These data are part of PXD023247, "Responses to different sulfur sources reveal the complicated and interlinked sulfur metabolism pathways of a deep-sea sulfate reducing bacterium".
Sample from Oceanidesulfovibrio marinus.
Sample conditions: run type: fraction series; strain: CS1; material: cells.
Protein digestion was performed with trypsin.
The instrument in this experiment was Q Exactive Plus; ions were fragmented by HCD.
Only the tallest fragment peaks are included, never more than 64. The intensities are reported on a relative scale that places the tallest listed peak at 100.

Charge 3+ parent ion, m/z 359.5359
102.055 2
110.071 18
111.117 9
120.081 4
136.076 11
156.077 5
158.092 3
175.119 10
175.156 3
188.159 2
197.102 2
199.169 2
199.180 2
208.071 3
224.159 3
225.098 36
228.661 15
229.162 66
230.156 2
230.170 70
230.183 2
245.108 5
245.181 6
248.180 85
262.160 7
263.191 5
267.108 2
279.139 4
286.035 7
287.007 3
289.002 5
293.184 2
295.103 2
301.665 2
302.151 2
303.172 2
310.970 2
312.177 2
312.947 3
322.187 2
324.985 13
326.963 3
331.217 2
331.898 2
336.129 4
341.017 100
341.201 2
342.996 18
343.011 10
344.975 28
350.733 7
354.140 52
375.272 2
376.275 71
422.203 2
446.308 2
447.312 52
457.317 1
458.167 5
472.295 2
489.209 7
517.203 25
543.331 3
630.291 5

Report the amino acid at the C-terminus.
K = lysine.

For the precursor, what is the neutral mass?
Using (m/z − 1.00728) × 3, the mass is 1075.586 Da.

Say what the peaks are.
  376.275 y1
  447.312 y2
  224.159 y2²⁺
  225.098 b2
  354.140 b3
  517.203 b4
  630.291 b5
  336.129 b3-H2O
  197.102 a2
  489.209 a4
  102.055 imm E
  110.071 imm H
  136.076 imm Y
  230.170 whole tag

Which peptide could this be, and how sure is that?
SHEYLAK(tmt) 0.95